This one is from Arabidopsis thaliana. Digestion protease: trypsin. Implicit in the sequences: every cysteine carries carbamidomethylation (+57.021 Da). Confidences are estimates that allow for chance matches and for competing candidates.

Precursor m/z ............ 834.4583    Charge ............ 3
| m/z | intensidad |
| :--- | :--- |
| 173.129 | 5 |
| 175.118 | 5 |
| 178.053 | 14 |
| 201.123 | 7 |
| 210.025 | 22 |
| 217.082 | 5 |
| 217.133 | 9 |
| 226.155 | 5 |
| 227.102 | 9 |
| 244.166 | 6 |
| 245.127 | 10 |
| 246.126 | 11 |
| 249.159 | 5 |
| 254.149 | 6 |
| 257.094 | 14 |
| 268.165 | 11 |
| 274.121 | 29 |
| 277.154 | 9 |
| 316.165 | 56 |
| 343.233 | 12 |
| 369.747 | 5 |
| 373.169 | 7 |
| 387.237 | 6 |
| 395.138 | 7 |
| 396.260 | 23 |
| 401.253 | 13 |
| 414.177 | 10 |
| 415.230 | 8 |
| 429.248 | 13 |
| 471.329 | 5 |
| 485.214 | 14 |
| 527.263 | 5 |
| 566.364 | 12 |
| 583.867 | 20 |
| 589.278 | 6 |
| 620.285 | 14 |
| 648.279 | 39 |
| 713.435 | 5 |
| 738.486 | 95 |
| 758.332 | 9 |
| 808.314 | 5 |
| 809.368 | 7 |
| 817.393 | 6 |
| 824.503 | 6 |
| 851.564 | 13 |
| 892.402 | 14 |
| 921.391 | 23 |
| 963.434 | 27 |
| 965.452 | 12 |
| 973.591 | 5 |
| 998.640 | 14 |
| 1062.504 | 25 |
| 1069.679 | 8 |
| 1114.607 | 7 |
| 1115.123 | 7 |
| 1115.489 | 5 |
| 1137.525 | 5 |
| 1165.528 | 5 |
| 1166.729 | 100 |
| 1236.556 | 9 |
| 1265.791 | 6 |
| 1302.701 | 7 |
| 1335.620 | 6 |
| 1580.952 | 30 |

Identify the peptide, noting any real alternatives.
- LCPGVCAYPFAVPAFIPGLKPVK [0.90]

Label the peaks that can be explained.
| m/z | ion |
|---|---|
| 1166.729 | y11 |
| 738.486 | y7 |
| 316.165 | internal PFA |
| 648.279 | internal PGVCAY |
| 1580.952 | y15 |
| 274.121 | b2 |
| 921.391 | b8 |
| 396.260 | internal PGLK |
| 583.867 | y11++ |
| 998.640 | y9 |
| 485.214 | internal PGVCA |
| 851.564 | y8 |
| 429.248 | internal PAFI |
| 343.233 | y3 |
| 268.165 | internal AVP |
| 246.126 | a2 |
| 245.127 | internal PF |
| 414.177 | internal CPGV |
| 217.133 | internal PF-CO |
| 1236.556 | b11 |
| 758.332 | b7 |
| 415.230 | internal PFAV |
| 1069.679 | y10 |
| 395.138 | internal CAY |
| 1114.607 | y21++ |
| 1265.791 | y12 |
| 1335.620 | b12 |
| 254.149 | internal PGV |
| 527.263 | b5 |
| 226.155 | internal KP |
| 471.329 | y4 |
| 369.747 | y7++ |
| 1137.525 | a10 |
| 1165.528 | b10 |

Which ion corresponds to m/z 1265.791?
m/z 1265.791 = y12; the last 12 residues (VPAFIPGLKPVK), charge 1+.

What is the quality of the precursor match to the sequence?
Calc. m/z 834.4531, error +6.2 ppm.

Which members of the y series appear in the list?
y3, y4, y7, y8, y9, y10, y11, y12, y15 and y21.